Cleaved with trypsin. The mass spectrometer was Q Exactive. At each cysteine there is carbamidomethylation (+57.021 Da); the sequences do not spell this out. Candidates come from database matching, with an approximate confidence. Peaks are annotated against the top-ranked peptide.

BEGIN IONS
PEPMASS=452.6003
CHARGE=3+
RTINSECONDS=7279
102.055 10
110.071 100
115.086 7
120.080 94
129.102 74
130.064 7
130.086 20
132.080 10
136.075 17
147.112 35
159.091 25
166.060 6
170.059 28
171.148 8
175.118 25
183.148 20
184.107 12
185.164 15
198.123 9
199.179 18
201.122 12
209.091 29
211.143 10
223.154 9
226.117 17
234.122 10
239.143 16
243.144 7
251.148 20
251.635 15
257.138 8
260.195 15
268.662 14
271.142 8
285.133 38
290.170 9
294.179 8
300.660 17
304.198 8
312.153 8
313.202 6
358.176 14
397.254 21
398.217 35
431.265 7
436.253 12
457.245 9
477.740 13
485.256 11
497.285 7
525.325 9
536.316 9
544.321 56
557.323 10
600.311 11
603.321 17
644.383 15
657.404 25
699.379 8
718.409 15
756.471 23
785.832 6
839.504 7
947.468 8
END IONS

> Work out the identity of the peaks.
- imm(H), 110.071
- imm(F), 120.080
- y1-H2O, 129.102
- y4, 544.321
- internal-FH, 285.133
- y1, 147.112
- internal-IFH, 398.217
- y5, 657.404
- y6, 756.471
- y3, 397.254
- internal-HL, 251.148
- internal-PL-CO, 183.148
- y1-NH3, 130.086
- b5++, 300.660
- b2-NH3, 226.117
- y2, 260.195
- internal-PLM[Oxidation], 358.176
- b4-NH3, 436.253
- b5, 600.311
- y9++, 557.323
- internal-PL, 211.143
- internal-HL-CO, 223.154
- internal-PLM[Oxidation]V, 457.245
- y9-CH4SO++, 525.325
- b5-CH4SO, 536.316
- internal-FH-CO, 257.138
- b6, 699.379
- p-CH4SO+++, 431.265
- internal-VIFH, 497.285
- y7-CH4SO, 839.504
- b2, 243.144

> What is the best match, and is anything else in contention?
NKPLM[Oxidation]VIFHLK
Reliability: almost certain, 99%

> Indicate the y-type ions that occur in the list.
y1, y2, y3, y4, y5, y6 and y9.

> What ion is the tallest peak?
Assignment for m/z 110.071: imm(H), i.e. the immonium ion of histidine.